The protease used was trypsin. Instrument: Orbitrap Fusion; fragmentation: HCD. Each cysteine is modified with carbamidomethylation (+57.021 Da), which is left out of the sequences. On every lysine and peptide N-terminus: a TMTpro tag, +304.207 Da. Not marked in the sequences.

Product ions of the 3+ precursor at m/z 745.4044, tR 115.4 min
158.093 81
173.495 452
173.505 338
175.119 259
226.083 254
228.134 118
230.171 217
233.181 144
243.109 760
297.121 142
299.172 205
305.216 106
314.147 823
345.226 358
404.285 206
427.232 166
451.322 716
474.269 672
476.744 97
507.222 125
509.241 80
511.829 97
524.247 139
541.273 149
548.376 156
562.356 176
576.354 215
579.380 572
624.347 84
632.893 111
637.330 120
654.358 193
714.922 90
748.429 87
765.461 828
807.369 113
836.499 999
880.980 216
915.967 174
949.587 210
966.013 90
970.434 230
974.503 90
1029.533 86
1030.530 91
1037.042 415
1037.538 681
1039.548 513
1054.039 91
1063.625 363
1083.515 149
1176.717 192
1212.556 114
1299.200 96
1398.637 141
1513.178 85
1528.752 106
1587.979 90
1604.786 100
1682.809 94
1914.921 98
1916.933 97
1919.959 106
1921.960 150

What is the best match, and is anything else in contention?
VKGEEIYSMDEGIR
Est. probability: 0.99

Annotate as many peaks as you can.
mz,ion
175.119,y1
345.226,y3
474.269,y4
807.369,y7
970.434,y8
1083.515,y9
1212.556,y10
1398.637,y12
915.967,y13²⁺
404.285,b1
511.829,b4²⁺
576.354,b5²⁺
632.893,b6²⁺
880.980,b10²⁺
158.093,y1-NH3
305.216,tag ion

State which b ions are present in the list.
b1, b4, b5, b6 and b10.